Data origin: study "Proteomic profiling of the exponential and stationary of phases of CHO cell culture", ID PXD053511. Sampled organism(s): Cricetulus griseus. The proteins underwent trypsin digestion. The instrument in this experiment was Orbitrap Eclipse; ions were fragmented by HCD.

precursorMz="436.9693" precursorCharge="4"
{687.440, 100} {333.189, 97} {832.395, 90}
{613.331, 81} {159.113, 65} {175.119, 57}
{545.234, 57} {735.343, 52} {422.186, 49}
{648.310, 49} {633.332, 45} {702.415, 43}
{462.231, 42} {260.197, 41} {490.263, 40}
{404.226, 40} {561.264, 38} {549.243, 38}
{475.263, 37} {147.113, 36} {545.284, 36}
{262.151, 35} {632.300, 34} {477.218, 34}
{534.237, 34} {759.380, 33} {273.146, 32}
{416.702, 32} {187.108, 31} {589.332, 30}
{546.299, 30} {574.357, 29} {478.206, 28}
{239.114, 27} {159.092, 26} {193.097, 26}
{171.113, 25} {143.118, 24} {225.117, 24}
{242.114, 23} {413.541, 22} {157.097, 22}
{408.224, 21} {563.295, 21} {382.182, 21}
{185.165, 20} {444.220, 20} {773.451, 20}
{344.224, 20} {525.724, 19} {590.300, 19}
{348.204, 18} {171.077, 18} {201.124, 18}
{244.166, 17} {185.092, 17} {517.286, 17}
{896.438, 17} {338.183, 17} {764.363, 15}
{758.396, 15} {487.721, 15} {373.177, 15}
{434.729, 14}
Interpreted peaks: {"159.092": "W immonium", "175.119": "y1", "239.114": "b2-H2O", "262.151": "y2", "333.189": "y3", "348.204": "internal PLH", "416.702": "y7++", "444.220": "y4-H2O", "462.231": "y4", "477.218": "b4-H2O", "478.206": "b4-NH3", "549.243": "b5-NH3", "590.300": "y10++", "648.310": "y5", "735.343": "y6", "758.396": "b7-H2O", "759.380": "b7-NH3", "832.395": "y7", "896.438": "b8-NH3"}
Candidates, best first:
  QQTHAPLHPSWEASR (secure)
Chemical formula: C76H113N25O23 | Calculated monoisotopic mass: 1743.8441 Da | Bond coverage: 8 of 14 | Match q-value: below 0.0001 | Neutral mass: 1743.848 Da